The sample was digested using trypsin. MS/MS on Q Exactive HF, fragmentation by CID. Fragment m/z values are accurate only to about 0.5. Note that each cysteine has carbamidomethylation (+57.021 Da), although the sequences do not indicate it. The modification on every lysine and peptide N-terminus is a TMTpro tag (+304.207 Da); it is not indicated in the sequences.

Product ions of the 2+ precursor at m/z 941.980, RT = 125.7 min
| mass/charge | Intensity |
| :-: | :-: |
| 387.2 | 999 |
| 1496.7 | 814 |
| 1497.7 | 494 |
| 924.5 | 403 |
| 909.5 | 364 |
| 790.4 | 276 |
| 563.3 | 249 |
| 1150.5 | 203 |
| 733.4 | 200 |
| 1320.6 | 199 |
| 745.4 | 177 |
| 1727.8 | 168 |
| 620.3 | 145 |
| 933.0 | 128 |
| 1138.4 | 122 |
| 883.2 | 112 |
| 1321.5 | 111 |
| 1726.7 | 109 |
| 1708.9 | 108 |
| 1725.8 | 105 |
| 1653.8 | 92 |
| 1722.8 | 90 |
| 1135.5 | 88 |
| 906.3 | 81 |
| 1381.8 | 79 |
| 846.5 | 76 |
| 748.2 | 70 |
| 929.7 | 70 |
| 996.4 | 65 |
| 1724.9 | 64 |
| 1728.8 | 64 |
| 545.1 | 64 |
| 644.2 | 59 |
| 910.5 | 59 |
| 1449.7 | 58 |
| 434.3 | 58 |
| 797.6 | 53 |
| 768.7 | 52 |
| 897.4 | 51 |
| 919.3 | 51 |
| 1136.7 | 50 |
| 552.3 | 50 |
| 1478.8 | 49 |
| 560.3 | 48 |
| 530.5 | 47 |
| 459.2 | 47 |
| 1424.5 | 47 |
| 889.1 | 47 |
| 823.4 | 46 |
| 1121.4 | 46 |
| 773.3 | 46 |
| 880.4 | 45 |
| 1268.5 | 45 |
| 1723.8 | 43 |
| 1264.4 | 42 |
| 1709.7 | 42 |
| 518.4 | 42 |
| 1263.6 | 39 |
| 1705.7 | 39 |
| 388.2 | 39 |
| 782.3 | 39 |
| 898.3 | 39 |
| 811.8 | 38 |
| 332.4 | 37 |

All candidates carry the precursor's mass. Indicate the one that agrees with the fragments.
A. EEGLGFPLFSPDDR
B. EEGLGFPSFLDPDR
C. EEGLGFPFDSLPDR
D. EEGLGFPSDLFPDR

B (EEGLGFPSFLDPDR). The b and y ion matches total 12 for A, 15 for B, 12 for C and 13 for D.

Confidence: 99%
Identified fragments: 387.2 y3; 1150.5 y10; 1263.6 y11; 1320.6 y12; 1449.7 y13; 434.3 b1; 563.3 b2; 620.3 b3; 733.4 b4; 790.4 b5; 1121.4 b8; 1268.5 b9; 1381.8 b10; 1496.7 b11; 1708.9 b13; 745.4 y6-NH3; 1478.8 b11-H2O; 909.5 a6; 933.0 p-H2O 2+; 388.2 y3 M+1; 1321.5 y12 M+1; 1497.7 b11 M+1; 1709.7 b13 M+1